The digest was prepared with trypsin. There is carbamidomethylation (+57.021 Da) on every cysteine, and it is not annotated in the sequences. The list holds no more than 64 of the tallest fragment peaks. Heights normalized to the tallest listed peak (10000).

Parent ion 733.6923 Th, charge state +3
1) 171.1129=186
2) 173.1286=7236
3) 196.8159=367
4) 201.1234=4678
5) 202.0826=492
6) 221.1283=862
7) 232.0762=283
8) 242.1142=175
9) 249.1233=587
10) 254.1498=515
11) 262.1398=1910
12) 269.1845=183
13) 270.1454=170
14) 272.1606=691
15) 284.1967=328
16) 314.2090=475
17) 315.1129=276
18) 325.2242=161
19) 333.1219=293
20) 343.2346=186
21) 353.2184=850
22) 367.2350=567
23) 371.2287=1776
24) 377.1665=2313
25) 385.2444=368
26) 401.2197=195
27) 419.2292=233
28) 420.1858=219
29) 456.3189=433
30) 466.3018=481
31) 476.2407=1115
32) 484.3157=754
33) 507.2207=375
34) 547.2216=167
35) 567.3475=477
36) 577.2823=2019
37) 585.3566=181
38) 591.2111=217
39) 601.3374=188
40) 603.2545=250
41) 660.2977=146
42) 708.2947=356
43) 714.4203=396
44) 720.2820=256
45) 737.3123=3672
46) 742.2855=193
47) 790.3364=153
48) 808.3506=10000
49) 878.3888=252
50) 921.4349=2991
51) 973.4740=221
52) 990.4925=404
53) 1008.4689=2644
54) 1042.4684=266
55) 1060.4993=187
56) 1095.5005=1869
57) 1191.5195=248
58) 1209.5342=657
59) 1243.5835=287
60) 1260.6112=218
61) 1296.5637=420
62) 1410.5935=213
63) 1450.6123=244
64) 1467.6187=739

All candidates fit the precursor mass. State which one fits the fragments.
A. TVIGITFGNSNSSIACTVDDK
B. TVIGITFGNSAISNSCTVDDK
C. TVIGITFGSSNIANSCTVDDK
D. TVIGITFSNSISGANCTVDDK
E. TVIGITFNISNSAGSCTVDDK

Answer: A
Matched ions (b and y): 17 for A, 14 for B, 12 for C, 11 for D and 11 for E.

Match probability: 0.99
Fragment annotation: y7 = 808.3506, a2 = 173.1286, b2 = 201.1234, y6 = 737.3123, y8 = 921.4349, y9 = 1008.4689, y3 = 377.1665, y5 = 577.2823, y2 = 262.1398, y10 = 1095.5005, b4 = 371.2287, y4 = 476.2407, internal-TF-CO = 221.1283, b4-H2O = 353.2184, b5 = 484.3157, y14 = 1467.6187, internal-GIT = 272.1606, y11 = 1209.5342, internal-TF = 249.1233, internal-GIT-H2O = 254.1498, internal-NS = 202.0826, b5-H2O = 466.3018, b6-H2O = 567.3475, b3 = 314.2090, a5 = 456.3189, y12 = 1296.5637, b7-H2O = 714.4203, internal-IGIT = 385.2444, internal-IGI = 284.1967, internal-ACT = 333.1219, internal-AC = 232.0762, internal-ACT-H2O = 315.1129, y6-NH3 = 720.2820, y11-H2O = 1191.5195, y14-NH3 = 1450.6123, internal-GITF = 419.2292, internal-TFGN = 420.1858, b13-H2O = 1260.6112, internal-IG = 171.1129, a4 = 343.2346, b6 = 585.3566, y7-H2O = 790.3364